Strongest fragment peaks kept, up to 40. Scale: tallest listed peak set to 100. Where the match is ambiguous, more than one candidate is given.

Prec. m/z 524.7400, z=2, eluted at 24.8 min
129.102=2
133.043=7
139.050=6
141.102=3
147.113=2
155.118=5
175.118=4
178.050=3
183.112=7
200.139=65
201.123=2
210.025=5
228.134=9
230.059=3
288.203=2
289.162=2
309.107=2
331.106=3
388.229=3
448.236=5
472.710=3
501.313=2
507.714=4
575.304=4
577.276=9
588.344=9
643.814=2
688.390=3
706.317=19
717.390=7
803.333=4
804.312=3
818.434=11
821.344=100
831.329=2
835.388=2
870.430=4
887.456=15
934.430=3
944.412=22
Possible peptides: {"NIDEEC(cam)LR": "almost certain"}
Modified residues: carbamidomethylation on C6 | Calculated monoisotopic mass: 1047.4655 Da | Precursor error: -0.1 ppm | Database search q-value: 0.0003
Marked peaks:
129.102=2 "unknown"
133.043=7 "Imm-C(cam)"
139.050=6 "unknown"
141.102=3 "unknown"
147.113=2 "unknown"
155.118=5 "unknown"
175.118=4 "y1"
178.050=3 "unknown"
183.112=7 "unknown"
200.139=65 "a2"
201.123=2 "unknown"
210.025=5 "unknown"
228.134=9 "b2"
230.059=3 "unknown"
288.203=2 "y2"
289.162=2 "unknown"
309.107=2 "unknown"
331.106=3 "unknown"
388.229=3 "unknown"
448.236=5 "y3"
472.710=3 "unknown"
501.313=2 "unknown"
507.714=4 "unknown"
575.304=4 "unknown"
577.276=9 "y4"
588.344=9 "unknown"
643.814=2 "unknown"
688.390=3 "unknown"
706.317=19 "y5"
717.390=7 "unknown"
803.333=4 "y6-H2O"
804.312=3 "y6-NH3"
818.434=11 "unknown"
821.344=100 "y6"
831.329=2 "unknown"
835.388=2 "unknown"
870.430=4 "unknown"
887.456=15 "unknown"
934.430=3 "y7"
944.412=22 "unknown"

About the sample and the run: Proteolysis: trypsin. How were the spectra acquired? On LTQ Orbitrap Elite, using HCD.